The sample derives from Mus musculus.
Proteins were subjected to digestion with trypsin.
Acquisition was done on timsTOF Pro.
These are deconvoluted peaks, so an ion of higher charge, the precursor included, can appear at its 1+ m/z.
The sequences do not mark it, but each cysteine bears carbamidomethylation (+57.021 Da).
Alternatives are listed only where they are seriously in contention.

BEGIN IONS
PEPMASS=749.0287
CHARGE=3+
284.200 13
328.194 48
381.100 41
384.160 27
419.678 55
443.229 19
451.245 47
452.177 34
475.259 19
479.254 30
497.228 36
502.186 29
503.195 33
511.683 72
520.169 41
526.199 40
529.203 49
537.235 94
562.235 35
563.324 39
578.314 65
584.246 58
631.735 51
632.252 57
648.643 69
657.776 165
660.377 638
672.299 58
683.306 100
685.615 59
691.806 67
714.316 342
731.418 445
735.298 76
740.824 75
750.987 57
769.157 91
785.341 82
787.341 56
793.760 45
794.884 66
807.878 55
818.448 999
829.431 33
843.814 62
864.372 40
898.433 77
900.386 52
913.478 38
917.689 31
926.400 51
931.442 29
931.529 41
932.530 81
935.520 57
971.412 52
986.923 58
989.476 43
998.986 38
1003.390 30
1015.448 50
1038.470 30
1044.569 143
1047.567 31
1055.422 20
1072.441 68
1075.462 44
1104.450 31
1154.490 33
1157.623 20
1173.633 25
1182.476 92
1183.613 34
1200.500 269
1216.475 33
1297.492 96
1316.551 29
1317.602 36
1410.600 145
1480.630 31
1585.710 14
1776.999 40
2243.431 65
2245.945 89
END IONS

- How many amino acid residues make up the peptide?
  A total of 20 residues.

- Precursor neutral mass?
  2244.064 Da, i.e. (m/z − 1.00728) × 3.

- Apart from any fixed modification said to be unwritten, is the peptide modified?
  No, none to report.

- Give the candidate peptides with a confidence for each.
  SYNHLGNNDGQNLSAPLQFR
Confidence: high

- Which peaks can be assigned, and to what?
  {"y4": 563.324, "y10-H2O++": 578.314, "b12++": 657.776, "y5": 660.377, "b6": 672.299, "b13++": 714.316, "y6": 731.418, "y7": 818.448, "b17++": 898.433, "b8": 900.386, "y8": 931.529, "y18-NH3++": 989.476, "b10-NH3": 1055.422, "b10": 1072.441, "y10": 1173.633, "b11-H2O": 1182.476, "b11": 1200.500, "b13-NH3": 1410.600, "b15": 1585.710}